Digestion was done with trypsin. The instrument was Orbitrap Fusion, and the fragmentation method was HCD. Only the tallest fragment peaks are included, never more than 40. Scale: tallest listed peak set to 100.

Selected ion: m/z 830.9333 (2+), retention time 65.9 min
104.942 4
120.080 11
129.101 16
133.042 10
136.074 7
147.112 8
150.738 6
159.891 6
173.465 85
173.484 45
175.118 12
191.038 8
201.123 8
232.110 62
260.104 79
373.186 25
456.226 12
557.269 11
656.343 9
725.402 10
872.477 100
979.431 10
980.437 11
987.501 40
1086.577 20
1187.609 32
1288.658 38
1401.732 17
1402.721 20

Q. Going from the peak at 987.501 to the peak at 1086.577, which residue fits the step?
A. The step is 99.076; valine (V) has residue mass 99.068 and matches it.

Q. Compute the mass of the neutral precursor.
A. Neutral mass: 1659.852 Da; formula: (m/z − 1.00728) × 2.

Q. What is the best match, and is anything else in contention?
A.
  C(+57.02)VLTTVDPETGVITR (99%)

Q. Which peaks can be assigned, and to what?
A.
m/z 133.042: a1
m/z 175.118: y1
m/z 201.123: TV internal
m/z 232.110: a2
m/z 260.104: b2
m/z 373.186: b3
m/z 456.226: b4-H2O
m/z 557.269: b5-H2O
m/z 656.343: b6-H2O
m/z 872.477: y8
m/z 987.501: y9
m/z 1086.577: y10
m/z 1187.609: y11
m/z 1288.658: y12
m/z 1401.732: y13